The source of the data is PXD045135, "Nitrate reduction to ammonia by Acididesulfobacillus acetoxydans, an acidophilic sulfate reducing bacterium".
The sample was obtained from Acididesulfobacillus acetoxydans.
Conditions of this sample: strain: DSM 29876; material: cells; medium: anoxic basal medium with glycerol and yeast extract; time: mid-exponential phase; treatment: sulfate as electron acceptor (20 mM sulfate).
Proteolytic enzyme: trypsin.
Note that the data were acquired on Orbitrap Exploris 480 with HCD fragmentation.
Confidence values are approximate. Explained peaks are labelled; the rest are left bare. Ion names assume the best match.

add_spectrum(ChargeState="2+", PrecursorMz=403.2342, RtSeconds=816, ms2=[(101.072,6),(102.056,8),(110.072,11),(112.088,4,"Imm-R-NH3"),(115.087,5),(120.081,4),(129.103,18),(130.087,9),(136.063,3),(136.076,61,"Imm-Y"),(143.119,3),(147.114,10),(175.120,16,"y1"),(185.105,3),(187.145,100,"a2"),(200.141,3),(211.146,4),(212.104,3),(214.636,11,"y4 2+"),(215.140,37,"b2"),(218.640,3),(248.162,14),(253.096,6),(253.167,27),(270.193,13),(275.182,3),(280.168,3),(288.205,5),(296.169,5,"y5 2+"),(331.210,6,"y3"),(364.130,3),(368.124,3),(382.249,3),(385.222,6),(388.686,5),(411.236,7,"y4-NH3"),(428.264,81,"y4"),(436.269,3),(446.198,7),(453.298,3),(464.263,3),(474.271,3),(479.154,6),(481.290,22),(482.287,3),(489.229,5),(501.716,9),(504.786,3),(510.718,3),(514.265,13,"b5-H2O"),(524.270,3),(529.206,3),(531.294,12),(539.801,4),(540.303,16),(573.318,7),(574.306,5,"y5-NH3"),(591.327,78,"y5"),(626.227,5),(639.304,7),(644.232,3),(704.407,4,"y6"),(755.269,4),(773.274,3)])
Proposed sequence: TLYPGVR
Probability: 98%
PTMs: none; Precursor error: +5.5 ppm; Matched intensity: 57%; Protein match: NADH-dependent phenylglyoxylate dehydrogenase subunit epsilon (DEACI_1343, A0A8S0X4C0); Species: Acididesulfobacillus acetoxydans; Precursor neutral mass: 804.454 Da; Order not fixed by the main ion series: G5-V6